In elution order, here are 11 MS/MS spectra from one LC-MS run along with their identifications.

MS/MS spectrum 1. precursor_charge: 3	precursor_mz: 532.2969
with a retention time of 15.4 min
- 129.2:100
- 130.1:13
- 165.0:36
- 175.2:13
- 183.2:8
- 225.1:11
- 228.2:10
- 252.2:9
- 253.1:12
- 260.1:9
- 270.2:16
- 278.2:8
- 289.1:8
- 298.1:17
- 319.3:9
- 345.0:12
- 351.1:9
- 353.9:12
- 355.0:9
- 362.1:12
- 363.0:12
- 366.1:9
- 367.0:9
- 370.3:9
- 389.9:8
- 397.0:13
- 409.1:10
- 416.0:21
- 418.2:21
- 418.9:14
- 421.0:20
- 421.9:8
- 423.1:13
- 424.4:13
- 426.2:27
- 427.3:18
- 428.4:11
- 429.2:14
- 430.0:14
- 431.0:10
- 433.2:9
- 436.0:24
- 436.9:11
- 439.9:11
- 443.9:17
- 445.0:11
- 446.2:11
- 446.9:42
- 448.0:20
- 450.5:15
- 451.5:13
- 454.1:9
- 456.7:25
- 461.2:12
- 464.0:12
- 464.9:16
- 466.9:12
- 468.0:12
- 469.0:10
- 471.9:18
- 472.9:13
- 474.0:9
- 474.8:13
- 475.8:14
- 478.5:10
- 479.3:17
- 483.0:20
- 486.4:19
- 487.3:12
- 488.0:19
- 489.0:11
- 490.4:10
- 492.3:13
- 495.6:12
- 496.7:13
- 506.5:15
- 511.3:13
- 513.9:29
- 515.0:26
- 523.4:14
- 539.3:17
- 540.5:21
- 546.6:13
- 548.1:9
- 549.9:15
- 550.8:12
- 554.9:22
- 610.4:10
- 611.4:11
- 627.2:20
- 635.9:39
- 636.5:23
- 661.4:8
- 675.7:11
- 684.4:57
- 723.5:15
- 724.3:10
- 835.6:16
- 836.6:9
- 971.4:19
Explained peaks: 260.1 y2 +LK | 511.3 y4 +NH | 610.4 y5 +V | 835.6 y7 +PQ | 635.9 y12++ | 684.4 y13++ +P | 228.2 b2 +VK | 479.3 b5 +PPG | 129.2 y1-H2O | 836.6 y7 iso1
Peptide call: VKPPGGHSPQVNHLK
Match probability: 99%
Precursor error: -3.2 ppm
Observed mass: 1593.869 Da

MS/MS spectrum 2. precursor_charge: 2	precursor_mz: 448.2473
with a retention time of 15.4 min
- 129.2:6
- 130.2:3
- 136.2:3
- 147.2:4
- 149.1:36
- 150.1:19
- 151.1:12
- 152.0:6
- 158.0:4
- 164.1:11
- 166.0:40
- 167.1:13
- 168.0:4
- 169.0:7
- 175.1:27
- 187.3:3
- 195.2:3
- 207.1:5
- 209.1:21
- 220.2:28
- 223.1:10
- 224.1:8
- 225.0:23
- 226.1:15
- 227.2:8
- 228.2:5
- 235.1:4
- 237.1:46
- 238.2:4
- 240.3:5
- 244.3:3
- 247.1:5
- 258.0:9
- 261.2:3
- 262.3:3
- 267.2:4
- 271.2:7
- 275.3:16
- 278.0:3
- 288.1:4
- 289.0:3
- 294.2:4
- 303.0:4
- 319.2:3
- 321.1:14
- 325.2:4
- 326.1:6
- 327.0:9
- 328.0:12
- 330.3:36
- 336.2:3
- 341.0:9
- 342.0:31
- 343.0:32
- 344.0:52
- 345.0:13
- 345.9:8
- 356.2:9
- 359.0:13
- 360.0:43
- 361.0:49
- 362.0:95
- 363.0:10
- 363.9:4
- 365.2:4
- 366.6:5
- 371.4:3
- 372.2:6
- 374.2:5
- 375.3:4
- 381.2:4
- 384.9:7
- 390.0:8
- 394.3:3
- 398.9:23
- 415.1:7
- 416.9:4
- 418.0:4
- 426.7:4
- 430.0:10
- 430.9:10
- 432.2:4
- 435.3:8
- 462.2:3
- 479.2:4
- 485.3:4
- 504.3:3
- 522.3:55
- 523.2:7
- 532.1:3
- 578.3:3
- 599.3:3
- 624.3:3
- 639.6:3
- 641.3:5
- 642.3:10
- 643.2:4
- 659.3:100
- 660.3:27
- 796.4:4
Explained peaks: 175.1 y1 +R | 288.1 y2 +L | 435.3 y3 +F | 522.3 y4 +S | 659.3 y5 +H | 330.3 y5++ | 796.4 y6 +H | 398.9 y6++ | 237.1 b2 +VH | 374.2 b3 +H | 271.2 y2-NH3 | 504.3 y4-H2O | 641.3 y5-H2O | 642.3 y5-NH3 | 356.2 b3-H2O | 209.1 a2 | 523.2 y4 iso1 | 643.2 y5-NH3 iso1 | 660.3 y5 iso1
Peptide call: VHHSFLR
Match probability: 99%
Precursor error: -2.6 ppm
Observed mass: 894.480 Da

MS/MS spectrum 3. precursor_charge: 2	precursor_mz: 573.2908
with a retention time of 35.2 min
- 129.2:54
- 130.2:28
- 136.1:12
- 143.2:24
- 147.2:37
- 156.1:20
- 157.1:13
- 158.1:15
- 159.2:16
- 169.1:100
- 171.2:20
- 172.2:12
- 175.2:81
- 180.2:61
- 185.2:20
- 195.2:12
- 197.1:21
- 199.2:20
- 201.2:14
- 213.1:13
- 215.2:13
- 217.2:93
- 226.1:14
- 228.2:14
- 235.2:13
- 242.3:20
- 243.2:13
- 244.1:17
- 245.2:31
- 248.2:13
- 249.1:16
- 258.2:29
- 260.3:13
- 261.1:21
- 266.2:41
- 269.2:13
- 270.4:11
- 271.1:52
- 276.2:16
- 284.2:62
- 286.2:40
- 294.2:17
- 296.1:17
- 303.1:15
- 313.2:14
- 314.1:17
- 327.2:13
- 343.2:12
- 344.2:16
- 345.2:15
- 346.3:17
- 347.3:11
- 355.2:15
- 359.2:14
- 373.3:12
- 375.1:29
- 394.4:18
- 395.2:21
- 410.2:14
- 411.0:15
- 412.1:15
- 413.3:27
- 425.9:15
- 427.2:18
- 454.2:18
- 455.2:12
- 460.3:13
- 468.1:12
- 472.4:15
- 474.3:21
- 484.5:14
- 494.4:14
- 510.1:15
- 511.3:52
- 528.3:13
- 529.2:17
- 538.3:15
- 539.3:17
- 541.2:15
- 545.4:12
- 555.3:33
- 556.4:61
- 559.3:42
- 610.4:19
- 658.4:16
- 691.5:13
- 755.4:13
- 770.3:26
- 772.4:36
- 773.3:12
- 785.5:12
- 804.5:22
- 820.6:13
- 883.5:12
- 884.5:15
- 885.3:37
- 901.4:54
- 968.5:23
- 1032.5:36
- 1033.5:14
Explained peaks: 147.2 y1 +K | 284.2 y2 +H | 559.3 y4 +FQ | 658.4 y5 +V | 772.4 y6 +N | 901.4 y7 +E | 1032.5 y8 +M | 245.2 b2 +IM | 129.2 y1-H2O | 266.2 y2-H2O | 395.2 y3-NH3 | 755.4 y6-NH3 | 883.5 y7-H2O | 217.2 a2 | 346.3 a3 | 773.3 y6 iso1 | 1033.5 y8 iso1
Peptide call: IMENVFQHK
Match probability: 99%
Precursor error: -2.5 ppm
Observed mass: 1144.567 Da

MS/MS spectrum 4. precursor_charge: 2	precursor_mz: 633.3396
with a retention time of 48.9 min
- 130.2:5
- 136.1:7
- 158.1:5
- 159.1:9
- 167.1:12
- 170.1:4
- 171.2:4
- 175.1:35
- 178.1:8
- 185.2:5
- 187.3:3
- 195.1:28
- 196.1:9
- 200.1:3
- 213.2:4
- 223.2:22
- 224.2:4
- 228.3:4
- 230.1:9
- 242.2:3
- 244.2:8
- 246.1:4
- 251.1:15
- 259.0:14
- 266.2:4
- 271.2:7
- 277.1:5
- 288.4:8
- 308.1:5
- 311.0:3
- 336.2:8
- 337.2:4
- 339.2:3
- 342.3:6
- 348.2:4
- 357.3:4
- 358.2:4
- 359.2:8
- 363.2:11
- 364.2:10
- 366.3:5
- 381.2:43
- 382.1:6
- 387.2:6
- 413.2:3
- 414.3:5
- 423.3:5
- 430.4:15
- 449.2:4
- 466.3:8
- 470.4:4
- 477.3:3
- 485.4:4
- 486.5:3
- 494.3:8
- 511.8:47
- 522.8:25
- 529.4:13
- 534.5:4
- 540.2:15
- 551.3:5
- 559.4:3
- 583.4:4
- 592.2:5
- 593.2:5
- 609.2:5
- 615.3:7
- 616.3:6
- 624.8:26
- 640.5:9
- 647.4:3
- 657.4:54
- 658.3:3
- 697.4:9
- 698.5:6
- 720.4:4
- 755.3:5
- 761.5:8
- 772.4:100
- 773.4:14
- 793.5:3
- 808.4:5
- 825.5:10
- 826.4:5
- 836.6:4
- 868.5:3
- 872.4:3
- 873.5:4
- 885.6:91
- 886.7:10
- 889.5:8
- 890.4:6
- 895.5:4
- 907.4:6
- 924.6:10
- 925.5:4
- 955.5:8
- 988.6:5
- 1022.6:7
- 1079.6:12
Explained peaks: 381.2 y3 +FSK | 494.3 y4 +I | 808.4 y7 +AEN | 230.1 b2 +KT | 529.4 b5 +VEA | 772.4 b7 +EN | 885.6 b8 +I | 130.2 y1-NH3 | 363.2 y3-H2O | 720.4 y6-NH3 | 213.2 b2-NH3 | 640.5 b6-H2O | 755.3 b7-NH3 | 868.5 b8-NH3 | 430.4 a4 | 382.1 y3 iso1 | 773.4 b7 iso1 | 886.7 b8 iso1
Peptide call: KTVEAENIFSK
Match probability: 85%
Lower-ranked matches: other [15%]
Precursor error: -1.3 ppm
Observed mass: 1264.665 Da

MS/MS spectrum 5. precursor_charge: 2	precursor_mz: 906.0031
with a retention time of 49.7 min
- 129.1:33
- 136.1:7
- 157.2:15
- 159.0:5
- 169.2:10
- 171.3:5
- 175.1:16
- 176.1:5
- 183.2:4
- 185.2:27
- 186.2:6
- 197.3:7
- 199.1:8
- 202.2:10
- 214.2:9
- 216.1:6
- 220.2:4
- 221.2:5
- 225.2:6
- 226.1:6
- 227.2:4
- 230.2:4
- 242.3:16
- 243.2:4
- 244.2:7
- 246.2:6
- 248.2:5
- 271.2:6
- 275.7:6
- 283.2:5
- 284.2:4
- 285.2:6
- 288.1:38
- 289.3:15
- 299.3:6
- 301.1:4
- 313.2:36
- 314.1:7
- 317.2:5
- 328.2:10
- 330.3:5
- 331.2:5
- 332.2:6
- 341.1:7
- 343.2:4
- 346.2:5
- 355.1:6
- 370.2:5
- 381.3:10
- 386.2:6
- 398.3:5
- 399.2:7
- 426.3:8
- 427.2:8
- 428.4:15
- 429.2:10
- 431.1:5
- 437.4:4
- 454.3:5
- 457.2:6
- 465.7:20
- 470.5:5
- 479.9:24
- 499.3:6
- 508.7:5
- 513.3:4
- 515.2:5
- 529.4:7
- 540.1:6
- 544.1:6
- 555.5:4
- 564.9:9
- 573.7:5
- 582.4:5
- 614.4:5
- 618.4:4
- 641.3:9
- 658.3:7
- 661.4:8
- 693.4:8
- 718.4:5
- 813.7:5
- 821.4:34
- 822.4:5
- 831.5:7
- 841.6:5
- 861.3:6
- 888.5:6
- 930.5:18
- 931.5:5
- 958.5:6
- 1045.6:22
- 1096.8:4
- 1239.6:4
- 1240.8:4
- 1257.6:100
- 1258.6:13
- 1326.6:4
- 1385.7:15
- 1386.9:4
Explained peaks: 175.1 y1 +R | 288.1 y2 +L | 718.4 y6 | 831.5 y7 +I | 930.5 y8 +V | 465.7 y8++ | 1045.6 y9 +D | 1257.6 y11 +PD | 1385.7 y12 +K | 693.4 y12++ | 185.2 b2 +AL | 313.2 b3 +Q | 426.3 b4 +L | 271.2 y2-NH3 | 1239.6 y11-H2O | 157.2 a2 | 285.2 a3 | 398.3 a4 | 931.5 y8 iso1 | 1258.6 y11 iso1 | 1386.9 y12 iso1
Peptide call: ALQLKPDDVITQSNLR
Match probability: 99%
Precursor error: -1.8 ppm
Observed mass: 1809.992 Da

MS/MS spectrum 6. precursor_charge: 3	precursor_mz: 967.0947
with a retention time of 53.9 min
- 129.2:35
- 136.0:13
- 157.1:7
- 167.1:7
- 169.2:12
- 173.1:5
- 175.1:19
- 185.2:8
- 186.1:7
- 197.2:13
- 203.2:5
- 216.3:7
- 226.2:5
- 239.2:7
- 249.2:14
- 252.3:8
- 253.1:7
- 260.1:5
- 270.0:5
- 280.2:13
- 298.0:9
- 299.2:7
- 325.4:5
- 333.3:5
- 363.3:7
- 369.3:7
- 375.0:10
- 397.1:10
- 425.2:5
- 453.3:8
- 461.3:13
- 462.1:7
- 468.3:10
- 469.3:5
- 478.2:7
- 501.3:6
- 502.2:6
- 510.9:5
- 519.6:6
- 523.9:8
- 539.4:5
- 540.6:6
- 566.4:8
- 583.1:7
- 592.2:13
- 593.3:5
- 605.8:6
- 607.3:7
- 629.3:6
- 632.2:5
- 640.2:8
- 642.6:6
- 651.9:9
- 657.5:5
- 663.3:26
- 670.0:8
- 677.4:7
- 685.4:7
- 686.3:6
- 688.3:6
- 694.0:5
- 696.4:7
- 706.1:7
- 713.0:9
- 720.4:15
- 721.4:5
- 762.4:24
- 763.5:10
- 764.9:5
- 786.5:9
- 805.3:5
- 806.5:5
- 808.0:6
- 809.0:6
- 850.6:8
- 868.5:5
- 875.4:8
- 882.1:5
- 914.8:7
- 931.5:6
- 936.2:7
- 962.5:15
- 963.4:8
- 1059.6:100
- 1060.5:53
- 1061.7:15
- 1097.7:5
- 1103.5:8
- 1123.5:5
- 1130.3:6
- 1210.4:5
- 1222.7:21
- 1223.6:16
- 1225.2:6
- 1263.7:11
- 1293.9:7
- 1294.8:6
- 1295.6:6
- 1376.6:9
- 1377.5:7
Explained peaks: 175.1 y1 +R | 461.3 y4 +ASQ | 592.2 y5 +M | 663.3 y6 +A | 762.4 y7 +V | 875.4 y8 +L | 962.5 y9 +S | 1059.6 y10 +P | 1222.7 y11 +Y | 249.2 b2 +TM[+15.9949] | 363.3 b3 +N | 157.1 y1-H2O | 713.0 y13++ or y20+++ | 136.0 imm Y | 593.3 y5 iso1 | 763.5 y7 iso1 | 963.4 y9 iso1 | 1060.5 y10 iso1 | 1223.6 y11 iso1
Peptide call: TM[+15.9949]NNSAENHTANSSMAYPSLVAMASQR
Match probability: 95%
Precursor error: -2.5 ppm
Observed mass: 2898.262 Da

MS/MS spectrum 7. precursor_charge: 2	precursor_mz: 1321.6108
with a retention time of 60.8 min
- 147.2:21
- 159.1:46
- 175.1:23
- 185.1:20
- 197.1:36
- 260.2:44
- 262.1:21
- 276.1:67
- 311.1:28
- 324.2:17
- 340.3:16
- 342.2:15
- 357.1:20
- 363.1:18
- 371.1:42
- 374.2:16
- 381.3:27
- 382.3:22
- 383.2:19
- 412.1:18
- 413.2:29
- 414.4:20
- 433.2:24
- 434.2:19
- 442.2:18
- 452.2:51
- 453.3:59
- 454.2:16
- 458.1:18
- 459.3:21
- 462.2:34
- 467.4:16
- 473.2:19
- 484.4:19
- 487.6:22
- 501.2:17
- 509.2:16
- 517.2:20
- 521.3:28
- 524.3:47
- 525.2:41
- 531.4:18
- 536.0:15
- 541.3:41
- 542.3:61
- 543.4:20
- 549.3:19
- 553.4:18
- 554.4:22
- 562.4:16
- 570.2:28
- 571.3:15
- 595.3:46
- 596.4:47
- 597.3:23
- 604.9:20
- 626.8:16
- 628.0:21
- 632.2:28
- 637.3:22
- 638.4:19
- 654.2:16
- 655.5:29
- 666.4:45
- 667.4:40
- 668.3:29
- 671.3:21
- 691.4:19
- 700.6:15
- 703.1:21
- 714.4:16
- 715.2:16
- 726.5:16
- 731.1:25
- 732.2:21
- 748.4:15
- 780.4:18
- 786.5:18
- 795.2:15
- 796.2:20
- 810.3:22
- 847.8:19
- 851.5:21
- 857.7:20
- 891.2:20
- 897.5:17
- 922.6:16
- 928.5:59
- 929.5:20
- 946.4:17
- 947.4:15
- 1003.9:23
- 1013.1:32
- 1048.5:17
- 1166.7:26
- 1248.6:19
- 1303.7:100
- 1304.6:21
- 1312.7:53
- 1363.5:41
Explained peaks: 147.2 y1 +K | 260.2 y2 +L | 928.5 y8 | 1166.7 y10 +HT | 276.1 b2 +DC[+57.0215] | 462.2 b3 +W | 549.3 b4 +S | 810.3 b6 +TC[+57.0215] | 1248.6 b10 | 1363.5 b11 +D | 1013.1 b17++ | 342.2 y3-NH3 | 714.4 y6-H2O | 632.2 b5-H2O | 1312.7 p-H2O++ | 159.1 imm W | 929.5 y8 iso1
Peptide call: DC[+57.0215]WSTC[+57.0215]TLSHDIHTPVNMQVLK
Match probability: 99%
Precursor error: -0.6 ppm
Observed mass: 2641.207 Da

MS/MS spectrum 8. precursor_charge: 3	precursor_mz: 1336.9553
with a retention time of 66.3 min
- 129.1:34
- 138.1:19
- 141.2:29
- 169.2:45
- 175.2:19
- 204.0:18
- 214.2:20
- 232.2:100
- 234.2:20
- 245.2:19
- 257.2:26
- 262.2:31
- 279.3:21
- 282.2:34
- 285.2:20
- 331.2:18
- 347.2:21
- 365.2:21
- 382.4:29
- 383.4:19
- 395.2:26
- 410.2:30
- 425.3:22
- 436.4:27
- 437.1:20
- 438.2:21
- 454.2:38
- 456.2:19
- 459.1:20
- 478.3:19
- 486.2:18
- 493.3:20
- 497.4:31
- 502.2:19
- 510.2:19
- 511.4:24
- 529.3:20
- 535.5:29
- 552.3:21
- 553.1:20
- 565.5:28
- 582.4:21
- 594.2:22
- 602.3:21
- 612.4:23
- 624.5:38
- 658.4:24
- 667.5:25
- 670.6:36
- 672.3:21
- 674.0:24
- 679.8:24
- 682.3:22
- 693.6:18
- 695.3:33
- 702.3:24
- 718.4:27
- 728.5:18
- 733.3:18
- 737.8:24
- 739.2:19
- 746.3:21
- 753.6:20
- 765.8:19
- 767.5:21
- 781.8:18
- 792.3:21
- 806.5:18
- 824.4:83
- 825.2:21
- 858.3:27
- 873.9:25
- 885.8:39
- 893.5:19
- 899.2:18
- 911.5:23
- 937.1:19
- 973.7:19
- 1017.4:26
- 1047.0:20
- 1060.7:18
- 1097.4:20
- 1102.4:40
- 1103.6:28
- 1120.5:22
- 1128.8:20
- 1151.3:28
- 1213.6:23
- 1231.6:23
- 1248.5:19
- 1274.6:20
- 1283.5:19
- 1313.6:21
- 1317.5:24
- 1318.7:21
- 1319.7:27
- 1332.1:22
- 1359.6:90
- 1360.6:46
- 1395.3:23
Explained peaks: 175.2 y1 +R | 232.2 y2 +G | 347.2 y3 +D | 695.3 y6 +C[+57.0215]TS | 824.4 y7 +E | 1102.4 y9 +YD | 1359.6 y11 +KE | 410.2 b4 | 511.4 b5 +T | 582.4 b6 +A | 624.5 b13++ | 885.8 b17++ | 493.3 b5-H2O | 806.5 b8-H2O | 667.5 a7 | 737.8 y12++ or b15++ | 825.2 y7 iso1 | 1103.6 y9 iso1 | 1360.6 y11 iso1
Peptide call: KPALTAIEGTAHGEPC[+57.0215]HFPFLFLDKEYDEC[+57.0215]TSDGR
Match probability: 90%
Precursor error: -0.4 ppm
Observed mass: 4007.844 Da

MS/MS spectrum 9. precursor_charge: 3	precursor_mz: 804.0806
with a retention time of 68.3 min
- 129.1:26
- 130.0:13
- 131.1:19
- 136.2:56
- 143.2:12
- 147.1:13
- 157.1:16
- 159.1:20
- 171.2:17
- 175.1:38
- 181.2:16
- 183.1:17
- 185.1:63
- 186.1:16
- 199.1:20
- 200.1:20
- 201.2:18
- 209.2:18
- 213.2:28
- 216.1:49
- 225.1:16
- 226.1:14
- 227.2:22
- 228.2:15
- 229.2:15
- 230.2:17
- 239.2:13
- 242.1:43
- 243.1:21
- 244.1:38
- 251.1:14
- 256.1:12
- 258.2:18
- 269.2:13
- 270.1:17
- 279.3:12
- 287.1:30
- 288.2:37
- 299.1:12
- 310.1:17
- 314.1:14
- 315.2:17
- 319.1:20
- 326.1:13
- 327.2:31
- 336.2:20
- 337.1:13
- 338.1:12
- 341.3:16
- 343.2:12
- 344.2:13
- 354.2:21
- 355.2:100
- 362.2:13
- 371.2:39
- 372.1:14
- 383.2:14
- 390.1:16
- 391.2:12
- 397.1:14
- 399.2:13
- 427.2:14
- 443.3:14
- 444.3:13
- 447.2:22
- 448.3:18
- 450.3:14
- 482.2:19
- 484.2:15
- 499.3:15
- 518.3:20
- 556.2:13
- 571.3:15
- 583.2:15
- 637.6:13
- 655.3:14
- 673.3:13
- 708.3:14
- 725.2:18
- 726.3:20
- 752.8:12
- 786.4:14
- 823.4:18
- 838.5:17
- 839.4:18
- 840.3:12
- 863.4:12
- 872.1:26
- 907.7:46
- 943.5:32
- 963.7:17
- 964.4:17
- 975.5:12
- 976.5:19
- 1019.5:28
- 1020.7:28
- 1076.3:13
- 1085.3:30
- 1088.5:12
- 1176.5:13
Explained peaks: 175.1 y1 +R | 752.8 y12++ | 872.1 y14++ +HT | 907.7 y15++ +A | 1020.7 y17++ +LL | 1085.3 y18++ +E | 242.1 b2 +LQ | 371.2 b3 +E | 484.2 b4 +L | 225.1 b2-NH3 | 354.2 b3-NH3 | 976.5 b9-NH3 | 343.2 a3 | 159.1 imm W
Peptide call: LQELLAHTSSWEEELAELRR
Match probability: 99%
Precursor error: -3.7 ppm
Observed mass: 2409.220 Da

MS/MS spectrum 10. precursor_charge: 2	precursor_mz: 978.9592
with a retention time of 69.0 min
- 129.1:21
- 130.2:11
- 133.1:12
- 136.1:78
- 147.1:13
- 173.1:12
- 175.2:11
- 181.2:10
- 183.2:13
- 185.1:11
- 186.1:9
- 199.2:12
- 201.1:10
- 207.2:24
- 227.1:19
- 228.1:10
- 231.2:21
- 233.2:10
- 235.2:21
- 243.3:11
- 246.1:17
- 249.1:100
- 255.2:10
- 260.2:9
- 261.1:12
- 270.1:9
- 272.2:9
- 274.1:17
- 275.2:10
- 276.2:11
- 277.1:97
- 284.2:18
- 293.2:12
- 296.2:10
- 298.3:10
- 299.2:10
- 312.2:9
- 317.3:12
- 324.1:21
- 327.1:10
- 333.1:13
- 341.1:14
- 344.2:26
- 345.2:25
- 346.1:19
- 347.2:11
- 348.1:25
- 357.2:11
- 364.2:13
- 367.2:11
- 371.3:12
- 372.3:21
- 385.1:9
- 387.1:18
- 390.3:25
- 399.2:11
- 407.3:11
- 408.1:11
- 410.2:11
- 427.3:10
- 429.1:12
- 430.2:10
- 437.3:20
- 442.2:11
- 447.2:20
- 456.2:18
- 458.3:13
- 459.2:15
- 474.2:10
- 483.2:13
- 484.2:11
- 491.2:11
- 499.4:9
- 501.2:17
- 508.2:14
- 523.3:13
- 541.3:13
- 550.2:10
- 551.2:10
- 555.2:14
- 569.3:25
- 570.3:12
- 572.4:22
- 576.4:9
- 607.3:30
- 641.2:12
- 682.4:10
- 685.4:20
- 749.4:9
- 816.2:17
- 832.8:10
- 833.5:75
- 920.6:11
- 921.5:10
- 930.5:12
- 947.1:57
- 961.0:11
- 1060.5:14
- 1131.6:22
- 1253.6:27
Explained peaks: 147.1 y1 +K | 246.1 y2 +V | 333.1 y3 +S | 447.2 y4 +N | 607.3 y5 +C[+57.0215] | 833.5 y7 +PE | 947.1 y8 +N | 1060.5 y9 +L | 1131.6 y10 +A | 277.1 b2 +EF | 390.3 b3 +L | 129.1 y1-H2O | 372.3 b3-H2O | 249.1 a2 | 685.4 a5 | 136.1 imm Y
Peptide call: EFLYC[+57.0215]LALNPEC[+57.0215]NSVK
Match probability: 99%
Precursor error: -4.2 ppm
Observed mass: 1955.904 Da

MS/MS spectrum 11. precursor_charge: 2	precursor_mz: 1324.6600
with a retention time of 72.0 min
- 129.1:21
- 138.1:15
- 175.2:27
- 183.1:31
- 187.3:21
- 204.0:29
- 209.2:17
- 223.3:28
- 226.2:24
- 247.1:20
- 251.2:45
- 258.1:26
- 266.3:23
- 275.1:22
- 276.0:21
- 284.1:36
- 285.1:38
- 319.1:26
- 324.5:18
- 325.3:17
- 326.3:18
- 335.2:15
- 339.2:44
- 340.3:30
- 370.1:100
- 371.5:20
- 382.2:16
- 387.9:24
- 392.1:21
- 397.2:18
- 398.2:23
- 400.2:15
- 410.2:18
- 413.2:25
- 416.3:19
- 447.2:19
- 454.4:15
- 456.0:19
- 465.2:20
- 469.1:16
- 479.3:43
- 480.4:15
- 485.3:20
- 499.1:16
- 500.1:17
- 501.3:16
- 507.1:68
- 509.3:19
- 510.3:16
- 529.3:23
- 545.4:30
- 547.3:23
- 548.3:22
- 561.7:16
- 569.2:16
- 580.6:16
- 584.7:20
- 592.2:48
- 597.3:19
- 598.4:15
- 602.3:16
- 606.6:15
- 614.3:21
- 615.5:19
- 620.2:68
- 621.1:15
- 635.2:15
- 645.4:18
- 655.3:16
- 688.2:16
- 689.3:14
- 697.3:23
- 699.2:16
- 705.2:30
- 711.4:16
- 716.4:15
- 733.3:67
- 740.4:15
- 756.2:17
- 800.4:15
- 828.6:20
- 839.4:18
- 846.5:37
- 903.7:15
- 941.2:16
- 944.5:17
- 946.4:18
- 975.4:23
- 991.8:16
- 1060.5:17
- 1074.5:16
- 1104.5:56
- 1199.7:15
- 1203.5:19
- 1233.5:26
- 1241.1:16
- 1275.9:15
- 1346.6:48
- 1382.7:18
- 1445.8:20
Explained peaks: 175.2 y1 +R | 319.1 y3 +SG | 545.4 y5 +PE | 705.2 y6 +C[+57.0215] | 946.4 y8 +LQ | 1104.5 y10 +GT | 1233.5 y11 +E | 1346.6 y12 +I | 1445.8 y13 +V | 370.1 b3 +TMH | 507.1 b4 +H | 620.2 b5 +L | 733.3 b6 +L | 846.5 b7 +L | 975.4 b8 +E | 1074.5 b9 +V | 1203.5 b10 +E | 688.2 y6-NH3 | 602.3 b5-H2O | 621.1 b5 iso1
Peptide call: TMHHLLLEVEVIEGTLQC[+57.0215]PESGR
Match probability: 99%
Precursor error: -1.6 ppm
Observed mass: 2647.305 Da

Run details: The sample was prepared from Homo sapiens. Sample details: run type: fraction series; strain: HCCLM3; material: cultured cells; health: hepatocellular carcinoma; medium: DMEM with 10% fetal bovine serum; extract: whole-cell lysate tryptic peptides, high-pH reversed-phase fractionated; fraction: 5. The protease here was trypsin. Peptides were fragmented with HCD and the spectra were recorded on Q Exactive HF. Expect fragment mass errors of up to 0.5 m/z.